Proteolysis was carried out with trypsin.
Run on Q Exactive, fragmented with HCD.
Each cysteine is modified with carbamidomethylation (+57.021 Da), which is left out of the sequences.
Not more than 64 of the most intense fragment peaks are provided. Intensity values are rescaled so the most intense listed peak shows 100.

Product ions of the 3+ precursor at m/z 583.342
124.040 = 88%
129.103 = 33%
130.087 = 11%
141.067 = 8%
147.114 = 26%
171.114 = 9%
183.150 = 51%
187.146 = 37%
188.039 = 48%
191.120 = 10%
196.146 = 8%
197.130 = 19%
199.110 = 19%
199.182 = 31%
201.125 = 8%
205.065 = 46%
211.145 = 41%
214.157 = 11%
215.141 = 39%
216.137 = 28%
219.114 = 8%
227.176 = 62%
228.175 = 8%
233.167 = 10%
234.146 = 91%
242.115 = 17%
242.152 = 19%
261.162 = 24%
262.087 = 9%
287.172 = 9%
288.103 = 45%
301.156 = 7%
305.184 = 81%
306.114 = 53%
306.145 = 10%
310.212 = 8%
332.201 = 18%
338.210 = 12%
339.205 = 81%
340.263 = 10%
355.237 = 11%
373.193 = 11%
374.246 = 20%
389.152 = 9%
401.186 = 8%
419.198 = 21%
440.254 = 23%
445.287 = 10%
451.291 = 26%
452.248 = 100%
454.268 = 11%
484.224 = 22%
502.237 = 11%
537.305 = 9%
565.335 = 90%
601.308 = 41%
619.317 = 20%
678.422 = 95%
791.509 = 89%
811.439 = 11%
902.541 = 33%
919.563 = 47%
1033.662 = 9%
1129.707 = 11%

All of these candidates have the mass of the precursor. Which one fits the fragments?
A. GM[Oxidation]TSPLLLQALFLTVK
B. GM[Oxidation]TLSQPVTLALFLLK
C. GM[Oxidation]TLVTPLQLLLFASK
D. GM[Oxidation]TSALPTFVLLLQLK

It's C: GM[Oxidation]TLVTPLQLLLFASK. Match counts for b and y ions: 5 for A, 5 for B, 13 for C and 3 for D.

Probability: 99%
Ion assignments: 147.114 [y1], 234.146 [y2], 305.184 [y3], 452.248 [y4], 565.335 [y5], 678.422 [y6], 791.509 [y7], 919.563 [y8], 1129.707 [y10], 205.065 [b2], 306.114 [b3], 419.198 [b4], 619.317 [b6], 129.103 [y1-H2O], 130.087 [y1-NH3], 216.137 [y2-H2O], 287.172 [y3-H2O], 902.541 [y8-NH3], 141.067 [b2-CH4SO], 242.115 [b3-CH4SO], 288.103 [b3-H2O], 401.186 [b4-H2O], 454.268 [b5-CH4SO], 601.308 [b6-H2O], 811.439 [b8-H2O], 171.114 [int(TP-CO)], 183.150 [int(PL-CO)], 187.146 [int(TL-CO)], 191.120 [int(FA-CO)], 197.130 [int(TL-H2O)], 199.110 [int(TP)], 199.182 [int(LL-CO)], 201.125 [int(VT)], 211.145 [int(PL)], 214.157 [int(LQ-CO)], 215.141 [int(TL)], 219.114 [int(FA)], 227.176 [int(LL)], 233.167 [int(LF-CO)], 242.152 [int(LQ)], 261.162 [int(LF)], 306.145 [int(FAS)], 332.201 [int(LFA)], 339.205 [int(PLQ)], 340.263 [int(LLL)], 355.237 [int(LQL)], 374.246 [int(LLF)], 440.254 [int(TPLQ)]